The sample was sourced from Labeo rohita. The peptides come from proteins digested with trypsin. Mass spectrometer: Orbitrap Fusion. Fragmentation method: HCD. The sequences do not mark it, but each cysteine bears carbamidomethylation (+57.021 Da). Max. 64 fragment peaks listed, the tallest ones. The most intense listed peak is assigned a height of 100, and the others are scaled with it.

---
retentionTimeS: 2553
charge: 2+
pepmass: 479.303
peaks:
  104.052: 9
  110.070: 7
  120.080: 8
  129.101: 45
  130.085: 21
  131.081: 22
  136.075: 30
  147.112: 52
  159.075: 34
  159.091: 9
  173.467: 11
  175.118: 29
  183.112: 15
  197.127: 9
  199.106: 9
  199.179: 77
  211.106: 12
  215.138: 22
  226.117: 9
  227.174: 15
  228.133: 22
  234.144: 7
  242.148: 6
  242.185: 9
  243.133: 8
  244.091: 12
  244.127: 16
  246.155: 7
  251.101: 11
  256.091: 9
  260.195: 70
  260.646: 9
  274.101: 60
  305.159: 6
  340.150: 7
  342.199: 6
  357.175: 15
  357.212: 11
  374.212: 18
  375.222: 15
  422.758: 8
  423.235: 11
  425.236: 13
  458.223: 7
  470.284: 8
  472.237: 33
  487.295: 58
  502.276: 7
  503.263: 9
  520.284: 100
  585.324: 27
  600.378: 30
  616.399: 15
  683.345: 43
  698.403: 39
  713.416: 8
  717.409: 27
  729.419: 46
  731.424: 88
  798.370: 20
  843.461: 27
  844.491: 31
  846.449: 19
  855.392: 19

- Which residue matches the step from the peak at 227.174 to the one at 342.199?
  The distance between the peaks is 115.025, which fits the residue mass of aspartate (D), 115.027.

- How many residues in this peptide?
  Number of residues: 8.

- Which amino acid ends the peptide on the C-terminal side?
  Lysine [K].

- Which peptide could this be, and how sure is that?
  LIDKLDIK (very strong, 99%)

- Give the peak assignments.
  y6 (731.424); a2 (199.179); y2 (260.195); y1 (147.112); y1-H2O (129.101); b6 (698.403); internal DKLD (472.237); y1-NH3 (130.085); y5 (616.399); y3 (375.222); b2 (227.174); y3-H2O (357.212); y2-H2O (242.185); y7^2+ (422.758); y6-H2O (713.416); b3 (342.199)
Probable co-eluting peptide: TGDYPTFR [z=2] - b2 (159.075); y1 (175.118); b3 (274.101); y3 (423.235); y4 (520.284); y5 (683.345); y6 (798.370); y7 (855.392)